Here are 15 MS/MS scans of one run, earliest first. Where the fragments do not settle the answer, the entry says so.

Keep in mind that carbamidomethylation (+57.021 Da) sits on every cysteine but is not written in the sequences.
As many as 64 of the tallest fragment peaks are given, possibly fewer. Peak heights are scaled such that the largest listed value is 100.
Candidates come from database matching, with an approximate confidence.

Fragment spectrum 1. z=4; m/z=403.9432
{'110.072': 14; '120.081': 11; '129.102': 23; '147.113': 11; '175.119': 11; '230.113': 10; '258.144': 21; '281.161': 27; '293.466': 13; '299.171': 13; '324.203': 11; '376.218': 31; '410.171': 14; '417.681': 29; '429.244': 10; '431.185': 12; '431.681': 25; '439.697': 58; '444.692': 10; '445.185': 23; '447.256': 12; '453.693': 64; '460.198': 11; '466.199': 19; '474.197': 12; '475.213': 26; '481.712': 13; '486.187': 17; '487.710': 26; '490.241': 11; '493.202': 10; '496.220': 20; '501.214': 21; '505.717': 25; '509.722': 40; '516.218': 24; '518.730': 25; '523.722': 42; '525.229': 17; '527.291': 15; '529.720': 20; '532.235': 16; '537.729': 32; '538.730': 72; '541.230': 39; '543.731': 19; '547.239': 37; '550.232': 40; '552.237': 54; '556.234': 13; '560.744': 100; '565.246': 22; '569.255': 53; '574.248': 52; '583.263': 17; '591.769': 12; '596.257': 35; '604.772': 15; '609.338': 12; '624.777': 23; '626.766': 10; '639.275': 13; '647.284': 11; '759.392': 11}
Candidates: unassigned

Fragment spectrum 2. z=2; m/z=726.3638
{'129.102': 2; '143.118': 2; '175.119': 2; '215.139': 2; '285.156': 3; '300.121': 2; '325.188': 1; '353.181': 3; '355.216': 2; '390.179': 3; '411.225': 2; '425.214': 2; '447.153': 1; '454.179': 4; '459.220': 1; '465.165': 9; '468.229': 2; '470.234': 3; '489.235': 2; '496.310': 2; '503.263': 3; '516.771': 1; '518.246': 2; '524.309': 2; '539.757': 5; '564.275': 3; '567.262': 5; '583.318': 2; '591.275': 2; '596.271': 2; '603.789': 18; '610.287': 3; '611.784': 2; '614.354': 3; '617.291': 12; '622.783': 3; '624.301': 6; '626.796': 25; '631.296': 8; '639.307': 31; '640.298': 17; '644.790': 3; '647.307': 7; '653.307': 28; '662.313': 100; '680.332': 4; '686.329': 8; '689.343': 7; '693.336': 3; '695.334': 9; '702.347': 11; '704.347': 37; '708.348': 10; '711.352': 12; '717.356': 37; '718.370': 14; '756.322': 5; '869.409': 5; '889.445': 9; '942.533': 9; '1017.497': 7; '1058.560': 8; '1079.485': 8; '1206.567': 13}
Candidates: no peptide assigned

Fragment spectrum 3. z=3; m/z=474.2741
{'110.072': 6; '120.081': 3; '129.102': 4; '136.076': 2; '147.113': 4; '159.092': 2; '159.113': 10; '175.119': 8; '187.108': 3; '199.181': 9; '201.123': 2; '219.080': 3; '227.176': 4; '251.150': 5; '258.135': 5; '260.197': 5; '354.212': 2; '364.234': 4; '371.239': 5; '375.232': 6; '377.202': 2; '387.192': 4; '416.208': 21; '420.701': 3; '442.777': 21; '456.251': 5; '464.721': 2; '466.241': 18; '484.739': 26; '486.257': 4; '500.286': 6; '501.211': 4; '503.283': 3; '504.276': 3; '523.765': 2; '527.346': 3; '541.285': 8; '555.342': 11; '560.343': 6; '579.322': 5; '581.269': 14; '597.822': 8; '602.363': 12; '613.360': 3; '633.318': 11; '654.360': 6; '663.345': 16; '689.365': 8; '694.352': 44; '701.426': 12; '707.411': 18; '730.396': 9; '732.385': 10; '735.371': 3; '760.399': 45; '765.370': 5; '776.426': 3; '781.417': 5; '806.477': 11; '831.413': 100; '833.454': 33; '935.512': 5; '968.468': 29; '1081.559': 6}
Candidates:
  LLLQHCLPAVTR (speculative, 35%)
Peak assignments: 175.119: y1 | 375.232: y3 | 1081.559: y9 | 541.285: y9++ | 597.822: y10++ | 654.360: y11++ | 227.176: b2 | 199.181: a2 | 110.072: immonium H

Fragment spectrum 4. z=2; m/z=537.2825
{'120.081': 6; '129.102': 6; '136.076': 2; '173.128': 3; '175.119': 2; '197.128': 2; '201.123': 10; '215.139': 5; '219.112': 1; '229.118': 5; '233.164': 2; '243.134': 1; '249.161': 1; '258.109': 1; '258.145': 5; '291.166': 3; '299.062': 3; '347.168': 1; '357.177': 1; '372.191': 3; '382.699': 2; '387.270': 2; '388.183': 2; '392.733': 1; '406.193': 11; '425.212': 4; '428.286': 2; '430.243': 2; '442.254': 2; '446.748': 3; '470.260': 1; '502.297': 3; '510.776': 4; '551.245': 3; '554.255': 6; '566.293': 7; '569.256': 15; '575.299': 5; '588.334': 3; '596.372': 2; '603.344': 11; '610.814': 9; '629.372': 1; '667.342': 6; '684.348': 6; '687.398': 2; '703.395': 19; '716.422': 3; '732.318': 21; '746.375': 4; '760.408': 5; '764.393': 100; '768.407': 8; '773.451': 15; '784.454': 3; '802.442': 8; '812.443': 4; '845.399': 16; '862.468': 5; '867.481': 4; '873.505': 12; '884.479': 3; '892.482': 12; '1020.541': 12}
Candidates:
  GDQGLTDLVR (good, 90%)
Elemental formula: C44H76N14O17
Bonds covered: 6 of 9
Peak assignments: 175.119: y1 | 387.270: y3 | 502.297: y4 | 603.344: y5 | 716.422: y6 | 773.451: y7 | 884.479: y8-NH3 | 442.254: y8-H2O++ | 554.255: b6-H2O

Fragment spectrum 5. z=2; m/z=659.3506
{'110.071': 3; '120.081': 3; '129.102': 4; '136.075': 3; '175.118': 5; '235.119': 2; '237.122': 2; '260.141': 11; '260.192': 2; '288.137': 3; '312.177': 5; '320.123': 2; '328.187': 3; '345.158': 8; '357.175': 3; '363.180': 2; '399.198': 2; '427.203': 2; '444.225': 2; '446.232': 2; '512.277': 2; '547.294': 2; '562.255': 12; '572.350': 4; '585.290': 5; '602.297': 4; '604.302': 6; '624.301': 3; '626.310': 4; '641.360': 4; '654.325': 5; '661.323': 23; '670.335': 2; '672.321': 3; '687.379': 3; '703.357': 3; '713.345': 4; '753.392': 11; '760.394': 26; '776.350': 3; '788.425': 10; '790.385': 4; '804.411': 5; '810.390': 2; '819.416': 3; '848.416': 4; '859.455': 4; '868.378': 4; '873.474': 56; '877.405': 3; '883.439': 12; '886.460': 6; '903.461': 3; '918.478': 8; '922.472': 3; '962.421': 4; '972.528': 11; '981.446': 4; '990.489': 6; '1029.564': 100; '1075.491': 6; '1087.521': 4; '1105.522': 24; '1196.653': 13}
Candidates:
  IVDMATDIGQVR (good, 90%)
Elemental formula: C55H96N16O19S
Bonds covered: 7 of 11
Peak assignments: 175.118: y1 | 572.350: y5 | 687.379: y6 | 788.425: y7 | 859.455: y8 | 990.489: y9 | 1105.522: y10 | 328.187: b3 | 1087.521: y10-H2O

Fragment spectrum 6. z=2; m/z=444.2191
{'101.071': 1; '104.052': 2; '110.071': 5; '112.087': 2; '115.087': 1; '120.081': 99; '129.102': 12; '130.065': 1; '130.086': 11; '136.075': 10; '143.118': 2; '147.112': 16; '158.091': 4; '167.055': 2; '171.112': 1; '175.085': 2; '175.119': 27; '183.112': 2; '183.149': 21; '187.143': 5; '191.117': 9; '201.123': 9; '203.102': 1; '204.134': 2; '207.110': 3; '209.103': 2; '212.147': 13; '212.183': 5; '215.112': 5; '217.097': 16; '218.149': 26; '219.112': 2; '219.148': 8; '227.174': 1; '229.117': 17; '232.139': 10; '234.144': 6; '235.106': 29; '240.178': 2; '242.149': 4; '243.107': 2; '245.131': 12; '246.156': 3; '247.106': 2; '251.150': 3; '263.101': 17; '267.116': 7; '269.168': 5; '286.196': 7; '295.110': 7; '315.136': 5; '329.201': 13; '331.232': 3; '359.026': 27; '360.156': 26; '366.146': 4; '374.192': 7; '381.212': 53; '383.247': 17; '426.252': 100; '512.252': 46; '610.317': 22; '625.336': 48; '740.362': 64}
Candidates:
  FDFFPSK (speculative, 35%)
Peak assignments: 147.112: y1 | 234.144: y2 | 625.336: y5 | 740.362: y6 | 263.101: b2 | 129.102: y1-H2O | 130.086: y1-NH3 | 235.106: a2 | 120.081: immonium F

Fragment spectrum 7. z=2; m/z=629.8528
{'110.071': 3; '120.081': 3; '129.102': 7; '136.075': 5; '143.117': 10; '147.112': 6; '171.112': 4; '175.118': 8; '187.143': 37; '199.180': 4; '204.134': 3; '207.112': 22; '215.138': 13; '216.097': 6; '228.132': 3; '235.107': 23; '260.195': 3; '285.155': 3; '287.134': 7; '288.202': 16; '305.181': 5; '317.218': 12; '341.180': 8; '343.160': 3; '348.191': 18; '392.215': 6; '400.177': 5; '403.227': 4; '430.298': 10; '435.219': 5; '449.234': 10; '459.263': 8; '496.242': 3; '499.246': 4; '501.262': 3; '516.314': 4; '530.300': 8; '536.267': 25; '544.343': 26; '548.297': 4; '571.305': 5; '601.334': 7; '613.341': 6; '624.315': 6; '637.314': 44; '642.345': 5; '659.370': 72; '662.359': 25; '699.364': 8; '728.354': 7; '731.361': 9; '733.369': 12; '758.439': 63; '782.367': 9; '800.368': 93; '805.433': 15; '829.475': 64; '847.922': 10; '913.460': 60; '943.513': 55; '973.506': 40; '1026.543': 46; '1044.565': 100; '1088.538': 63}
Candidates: no peptide assigned

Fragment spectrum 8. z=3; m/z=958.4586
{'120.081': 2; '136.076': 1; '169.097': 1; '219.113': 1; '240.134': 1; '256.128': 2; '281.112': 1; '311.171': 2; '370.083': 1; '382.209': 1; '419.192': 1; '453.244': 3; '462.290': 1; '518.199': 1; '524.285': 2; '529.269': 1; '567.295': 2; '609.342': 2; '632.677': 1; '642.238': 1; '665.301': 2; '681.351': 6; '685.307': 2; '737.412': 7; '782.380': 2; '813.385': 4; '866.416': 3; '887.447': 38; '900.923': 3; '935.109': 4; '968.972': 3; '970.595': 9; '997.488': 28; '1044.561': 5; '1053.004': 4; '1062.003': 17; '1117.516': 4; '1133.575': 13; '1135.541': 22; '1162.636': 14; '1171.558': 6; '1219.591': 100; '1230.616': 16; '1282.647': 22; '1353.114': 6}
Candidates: no confident match

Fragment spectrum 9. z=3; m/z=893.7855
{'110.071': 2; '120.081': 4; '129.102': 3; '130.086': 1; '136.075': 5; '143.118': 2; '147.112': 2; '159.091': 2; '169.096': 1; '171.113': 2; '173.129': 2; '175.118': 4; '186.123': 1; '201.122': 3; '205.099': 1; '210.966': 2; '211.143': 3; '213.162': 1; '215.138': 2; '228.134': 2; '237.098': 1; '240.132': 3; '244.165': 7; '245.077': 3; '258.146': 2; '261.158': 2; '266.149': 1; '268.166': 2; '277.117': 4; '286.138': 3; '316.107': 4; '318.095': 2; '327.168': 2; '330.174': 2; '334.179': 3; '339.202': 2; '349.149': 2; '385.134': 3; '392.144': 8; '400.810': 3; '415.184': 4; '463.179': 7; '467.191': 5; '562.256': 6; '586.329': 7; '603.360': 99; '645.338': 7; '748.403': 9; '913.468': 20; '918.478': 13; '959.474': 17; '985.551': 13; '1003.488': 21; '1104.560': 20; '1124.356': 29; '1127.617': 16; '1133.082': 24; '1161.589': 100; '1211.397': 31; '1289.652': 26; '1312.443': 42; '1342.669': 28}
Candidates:
  VADEFISVTLDAEKGGEVTDPAIFR (good, 90%)
Elemental formula: C119H187N29O41
Bonds covered: 9 of 24
Peak assignments: 175.118: y1 | 603.360: y5 | 1104.560: y10 | 1161.589: y11 | 645.338: y12++ | 1133.082: y21++ | 171.113: b2 | 286.138: b3 | 415.184: b4 | 562.256: b5 | 586.329: y5-NH3 | 143.118: a2 | 258.146: a3 | 169.096: int PA | 173.129: int IS-CO | 186.123: int KG | 201.122: int IS | 215.138: int TL | 245.077: int DE | 261.158: int FI | 277.117: int EF | 392.144: int DEF | 463.179: int ADEF | 120.081: immonium F

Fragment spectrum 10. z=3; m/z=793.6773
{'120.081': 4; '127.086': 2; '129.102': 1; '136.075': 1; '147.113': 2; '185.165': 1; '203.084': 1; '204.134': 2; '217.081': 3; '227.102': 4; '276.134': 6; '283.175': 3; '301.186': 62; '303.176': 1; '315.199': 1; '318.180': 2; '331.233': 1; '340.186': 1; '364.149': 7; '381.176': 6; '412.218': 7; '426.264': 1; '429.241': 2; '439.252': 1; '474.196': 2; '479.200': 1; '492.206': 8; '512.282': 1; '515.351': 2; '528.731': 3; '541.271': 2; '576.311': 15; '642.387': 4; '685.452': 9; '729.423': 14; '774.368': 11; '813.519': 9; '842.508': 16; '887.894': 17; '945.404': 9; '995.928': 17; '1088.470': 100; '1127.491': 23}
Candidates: no reliable match

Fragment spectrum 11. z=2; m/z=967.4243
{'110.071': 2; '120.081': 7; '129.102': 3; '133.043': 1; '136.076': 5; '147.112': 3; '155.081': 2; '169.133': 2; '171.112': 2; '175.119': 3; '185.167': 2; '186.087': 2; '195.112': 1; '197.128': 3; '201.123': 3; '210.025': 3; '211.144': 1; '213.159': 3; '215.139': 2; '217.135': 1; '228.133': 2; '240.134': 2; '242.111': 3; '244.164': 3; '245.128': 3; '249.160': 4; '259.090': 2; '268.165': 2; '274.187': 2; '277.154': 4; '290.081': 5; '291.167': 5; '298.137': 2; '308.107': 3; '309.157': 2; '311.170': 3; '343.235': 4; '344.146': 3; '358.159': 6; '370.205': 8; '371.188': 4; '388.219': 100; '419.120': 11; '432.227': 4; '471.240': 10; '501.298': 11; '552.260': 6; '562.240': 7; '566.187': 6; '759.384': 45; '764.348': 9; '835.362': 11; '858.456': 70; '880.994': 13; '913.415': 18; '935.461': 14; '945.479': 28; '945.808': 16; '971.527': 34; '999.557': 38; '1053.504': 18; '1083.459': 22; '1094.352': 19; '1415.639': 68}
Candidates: unidentified

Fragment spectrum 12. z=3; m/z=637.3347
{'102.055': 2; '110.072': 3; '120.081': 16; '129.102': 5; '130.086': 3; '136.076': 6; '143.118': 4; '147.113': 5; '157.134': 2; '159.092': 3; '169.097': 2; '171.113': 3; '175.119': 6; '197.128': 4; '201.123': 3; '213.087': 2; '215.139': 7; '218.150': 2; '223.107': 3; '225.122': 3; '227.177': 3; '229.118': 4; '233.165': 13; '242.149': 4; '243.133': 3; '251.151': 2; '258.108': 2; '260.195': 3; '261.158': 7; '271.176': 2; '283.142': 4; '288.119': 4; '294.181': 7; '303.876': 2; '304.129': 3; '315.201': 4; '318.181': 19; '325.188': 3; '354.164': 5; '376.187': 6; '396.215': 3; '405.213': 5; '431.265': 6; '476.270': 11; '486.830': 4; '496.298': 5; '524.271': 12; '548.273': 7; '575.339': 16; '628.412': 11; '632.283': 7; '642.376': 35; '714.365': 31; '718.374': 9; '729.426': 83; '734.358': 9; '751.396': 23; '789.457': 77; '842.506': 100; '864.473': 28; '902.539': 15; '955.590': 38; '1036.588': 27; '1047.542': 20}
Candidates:
  FLDTAIGAAGELNLTEFK (firm, 99%)
Elemental formula: C87H136N20O28
Bonds covered: 9 of 17
Peak assignments: 147.113: y1 | 294.181: y2 | 524.271: y4 | 751.396: y6 | 864.473: y7 | 261.158: b2 | 376.187: b3 | 548.273: b5 | 718.374: b7 | 129.102: y1-H2O | 130.086: y1-NH3 | 405.213: y3-H2O | 233.165: a2 | 102.055: immonium E | 120.081: immonium F
Further peaks fit a co-eluting peptide: GLFIISPTGVLR, 2+, precursor 636.89. Ions: 171.113: b2 | 175.119: y1 | 318.181: b3 | 431.265: b4 | 729.426: y7 | 842.506: y8 | 955.590: y9

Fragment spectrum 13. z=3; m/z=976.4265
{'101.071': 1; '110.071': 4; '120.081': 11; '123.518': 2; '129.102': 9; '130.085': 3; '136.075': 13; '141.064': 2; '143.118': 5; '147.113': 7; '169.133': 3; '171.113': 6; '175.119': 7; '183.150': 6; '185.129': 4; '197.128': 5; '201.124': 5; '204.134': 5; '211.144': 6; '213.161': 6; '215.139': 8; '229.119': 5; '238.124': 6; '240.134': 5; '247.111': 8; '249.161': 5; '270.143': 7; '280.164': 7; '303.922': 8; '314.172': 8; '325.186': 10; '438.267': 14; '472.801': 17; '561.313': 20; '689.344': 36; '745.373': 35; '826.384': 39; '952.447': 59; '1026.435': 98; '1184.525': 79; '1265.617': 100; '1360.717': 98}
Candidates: unassigned

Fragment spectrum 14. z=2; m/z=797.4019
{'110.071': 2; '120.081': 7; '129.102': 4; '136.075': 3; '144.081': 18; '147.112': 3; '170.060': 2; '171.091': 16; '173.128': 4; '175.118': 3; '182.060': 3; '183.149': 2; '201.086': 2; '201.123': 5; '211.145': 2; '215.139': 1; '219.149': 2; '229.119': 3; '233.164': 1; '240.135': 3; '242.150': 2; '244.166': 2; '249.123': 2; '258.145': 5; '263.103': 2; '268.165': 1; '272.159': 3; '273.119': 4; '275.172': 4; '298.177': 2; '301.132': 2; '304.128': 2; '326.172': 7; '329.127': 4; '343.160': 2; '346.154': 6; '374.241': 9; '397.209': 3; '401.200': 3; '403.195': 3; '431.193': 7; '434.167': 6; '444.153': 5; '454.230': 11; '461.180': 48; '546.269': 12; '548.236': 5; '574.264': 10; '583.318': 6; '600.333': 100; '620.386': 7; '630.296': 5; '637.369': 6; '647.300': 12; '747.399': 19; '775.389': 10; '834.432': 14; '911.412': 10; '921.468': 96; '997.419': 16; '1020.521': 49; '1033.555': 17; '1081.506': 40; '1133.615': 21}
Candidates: unidentified

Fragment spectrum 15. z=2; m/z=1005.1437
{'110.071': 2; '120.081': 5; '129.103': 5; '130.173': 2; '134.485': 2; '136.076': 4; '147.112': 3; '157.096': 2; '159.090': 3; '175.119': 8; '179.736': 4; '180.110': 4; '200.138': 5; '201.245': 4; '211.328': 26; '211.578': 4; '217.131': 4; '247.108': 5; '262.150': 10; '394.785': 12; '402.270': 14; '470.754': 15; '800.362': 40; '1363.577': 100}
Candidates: unidentified

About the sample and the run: Biological source: Polytomella sp. SAG 198.80. Conditions of this sample: strain: SAG 198.80; material: cells; medium: HBP medium with butyrate (1 gC/L); time: exponential growth phase. Enzyme used for proteolysis: trypsin. Instrument = Q Exactive HF.